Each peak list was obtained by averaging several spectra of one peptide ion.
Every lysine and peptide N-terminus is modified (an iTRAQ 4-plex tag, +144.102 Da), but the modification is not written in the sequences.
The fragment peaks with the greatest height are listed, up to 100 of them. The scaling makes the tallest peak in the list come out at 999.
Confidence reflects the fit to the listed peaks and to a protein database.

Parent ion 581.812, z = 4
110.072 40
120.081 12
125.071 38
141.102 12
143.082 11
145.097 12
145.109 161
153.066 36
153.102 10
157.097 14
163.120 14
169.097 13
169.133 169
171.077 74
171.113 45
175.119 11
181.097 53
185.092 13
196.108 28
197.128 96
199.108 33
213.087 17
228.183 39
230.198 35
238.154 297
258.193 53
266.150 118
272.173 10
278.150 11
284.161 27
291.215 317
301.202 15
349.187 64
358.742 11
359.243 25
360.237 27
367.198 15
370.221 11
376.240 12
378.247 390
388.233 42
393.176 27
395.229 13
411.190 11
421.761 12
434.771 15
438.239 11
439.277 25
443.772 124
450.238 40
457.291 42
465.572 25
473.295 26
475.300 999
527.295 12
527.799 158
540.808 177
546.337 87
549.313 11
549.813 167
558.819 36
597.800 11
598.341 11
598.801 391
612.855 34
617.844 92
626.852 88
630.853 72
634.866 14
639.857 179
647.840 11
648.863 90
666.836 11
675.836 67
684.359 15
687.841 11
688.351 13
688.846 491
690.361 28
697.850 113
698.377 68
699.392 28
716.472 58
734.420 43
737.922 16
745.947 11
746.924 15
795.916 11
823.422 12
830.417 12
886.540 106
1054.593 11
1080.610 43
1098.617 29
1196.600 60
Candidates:
1) IWKTS[+79.9663]PDPTPVSTAPSK, 90%
2) IWKT[+79.9663]SPDPTPVSTAPSK, 10%
Calculated monoisotopic mass: 2323.2190 Da
Cleavages seen: 9 of 16
Protein's organism: Mus musculus
Fragment ions (best match): {"141.102": "int(AP-CO)", "145.109": "cleaved tag", "157.097": "int(PS-CO)", "169.097": "int(AP)", "169.133": "int(PV-CO)", "171.113": "int(PT-CO)", "181.097": "int(PT-H2O)", "185.092": "int(PS)", "197.128": "int(PV)", "199.108": "int(PT)", "213.087": "int(PD)", "230.198": "a1", "238.154": "y3++", "258.193": "b1", "266.150": "int(PVS-H2O)", "284.161": "int(PVS)", "291.215": "y1", "358.742": "b3++", "360.237": "y2-H2O", "378.247": "y2", "395.229": "int(PTPV)", "411.190": "int(PDPT)", "443.772": "b5-H3PO4++", "457.291": "y3-H2O", "475.300": "y3", "546.337": "y4", "549.813": "b7-H3PO4++", "598.341": "b8-H3PO4++", "598.801": "b7++", "648.863": "b9-H3PO4++", "688.846": "b9-H2O++", "697.850": "b9++", "716.472": "b3", "734.420": "y6", "746.924": "b11-H3PO4++", "795.916": "b11++", "830.417": "b12-H2O++", "886.540": "b5-H3PO4", "1098.617": "b7-H3PO4", "1196.600": "b7"}

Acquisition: The sample was prepared from Mus musculus. Peptides were fragmented with HCD.